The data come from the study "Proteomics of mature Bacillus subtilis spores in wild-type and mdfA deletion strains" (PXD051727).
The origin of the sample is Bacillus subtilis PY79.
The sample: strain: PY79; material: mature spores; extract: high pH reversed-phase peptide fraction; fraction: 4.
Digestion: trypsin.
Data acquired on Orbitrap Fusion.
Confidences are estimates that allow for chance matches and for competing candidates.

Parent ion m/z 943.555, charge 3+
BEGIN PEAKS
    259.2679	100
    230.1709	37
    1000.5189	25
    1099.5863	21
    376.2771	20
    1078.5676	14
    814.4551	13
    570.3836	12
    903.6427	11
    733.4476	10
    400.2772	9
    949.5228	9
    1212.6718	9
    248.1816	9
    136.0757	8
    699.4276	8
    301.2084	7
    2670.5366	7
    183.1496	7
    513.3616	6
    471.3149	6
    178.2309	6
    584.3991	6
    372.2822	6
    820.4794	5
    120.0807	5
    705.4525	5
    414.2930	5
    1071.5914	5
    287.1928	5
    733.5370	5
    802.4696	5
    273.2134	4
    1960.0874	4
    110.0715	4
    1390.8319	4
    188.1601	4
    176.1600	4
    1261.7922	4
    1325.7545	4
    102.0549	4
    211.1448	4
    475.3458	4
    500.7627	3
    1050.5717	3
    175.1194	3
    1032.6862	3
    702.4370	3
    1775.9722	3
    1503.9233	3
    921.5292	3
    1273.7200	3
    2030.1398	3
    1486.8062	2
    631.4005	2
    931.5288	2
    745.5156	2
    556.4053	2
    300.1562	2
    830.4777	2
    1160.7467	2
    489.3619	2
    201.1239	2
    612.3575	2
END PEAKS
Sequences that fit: {"(+229.16)-ALGIDDEGVLLLETQEGIK(+229.16)K(+229.16)": "99%"}
PTMs: a TMT 6/10/11-plex tag on the N-terminus, a TMT 6/10/11-plex tag on K19 and a TMT 6/10/11-plex tag on K20
Molecular formula: C118[13C]12H221N26[15N]3O39
Matched intensity: 42%
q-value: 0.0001
Protein's organism: Bacillus subtilis
Measured neutral mass: 2827.643 Da
What each peak is:
BEGIN PEAKS
    259.2679	100 ?
    230.1709	37 whole tag
    1000.5189	25 b8
    1099.5863	21 b9
    376.2771	20 y1
    1078.5676	14 ?
    814.4551	13 b6
    570.3836	12 ?
    903.6427	11 y4
    733.4476	10 ?
    400.2772	9 ?
    949.5228	9 ?
    1212.6718	9 b10
    248.1816	9 ?
    136.0757	8 ?
    699.4276	8 b5
    301.2084	7 b1
    2670.5366	7 ?
    183.1496	7 ?
    513.3616	6 ?
    471.3149	6 b3
    178.2309	6 ?
    584.3991	6 b4
    372.2822	6 ?
    820.4794	5 ?
    120.0807	5 ?
    705.4525	5 ?
    414.2930	5 b2
    1071.5914	5 a9
    287.1928	5 ?
    733.5370	5 y2
    802.4696	5 ?
    273.2134	4 a1
    1960.0874	4 ?
    110.0715	4 ?
    1390.8319	4 y8
    188.1601	4 ?
    176.1600	4 ?
    1261.7922	4 y7
    1325.7545	4 b11
    102.0549	4 immonium E
    211.1448	4 ?
    475.3458	4 ?
    500.7627	3 ?
    1050.5717	3 ?
    175.1194	3 ?
    1032.6862	3 y5
    702.4370	3 ?
    1775.9722	3 ?
    1503.9233	3 y9
    921.5292	3 ?
    1273.7200	3 ?
    2030.1398	3 ?
    1486.8062	2 ?
    631.4005	2 y7²⁺
    931.5288	2 ?
    745.5156	2 ?
    556.4053	2 a4
    300.1562	2 int EGI
    830.4777	2 ?
    1160.7467	2 y6
    489.3619	2 ?
    201.1239	2 ?
    612.3575	2 ?
END PEAKS